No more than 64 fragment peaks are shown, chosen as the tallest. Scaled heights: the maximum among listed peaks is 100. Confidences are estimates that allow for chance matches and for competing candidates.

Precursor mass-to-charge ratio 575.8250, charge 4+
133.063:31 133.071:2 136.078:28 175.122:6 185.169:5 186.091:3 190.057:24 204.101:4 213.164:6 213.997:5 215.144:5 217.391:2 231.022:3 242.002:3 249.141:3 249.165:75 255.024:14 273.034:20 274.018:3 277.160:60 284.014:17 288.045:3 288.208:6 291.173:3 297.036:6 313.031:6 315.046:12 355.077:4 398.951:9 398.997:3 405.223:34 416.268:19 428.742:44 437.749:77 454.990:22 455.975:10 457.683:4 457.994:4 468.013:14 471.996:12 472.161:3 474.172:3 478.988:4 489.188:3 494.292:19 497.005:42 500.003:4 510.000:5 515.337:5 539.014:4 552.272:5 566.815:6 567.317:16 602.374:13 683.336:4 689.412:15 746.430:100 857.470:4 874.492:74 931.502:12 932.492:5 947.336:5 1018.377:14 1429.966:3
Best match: (ac)-PTSLRVGLQRYLQGSSVQLR
How sure: probable, 90%
Modifications: acetylation on the N-terminus; Chemical formula: C100H170N32O30; Explained intensity: 48%; Protein match: Vasorin (VASN, Q6EMK4); Organism: Homo sapiens; Neutral mass: 2299.271 Da
Peak annotations:
- immonium Y, 136.078
- y1, 175.122
- y2, 288.208
- int(YLQ), 405.223
- y3, 416.268
- y8-H2O++, 428.742
- y8++, 437.749
- y9++, 494.292
- y4, 515.337
- y10-H2O++, 566.815
- y10-NH3++, 567.317
- y5, 602.374
- y6, 689.412
- y7, 746.430
- y8-NH3, 857.470
- y8, 874.492

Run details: Biological source: Homo sapiens. Fragmentation was done with HCD.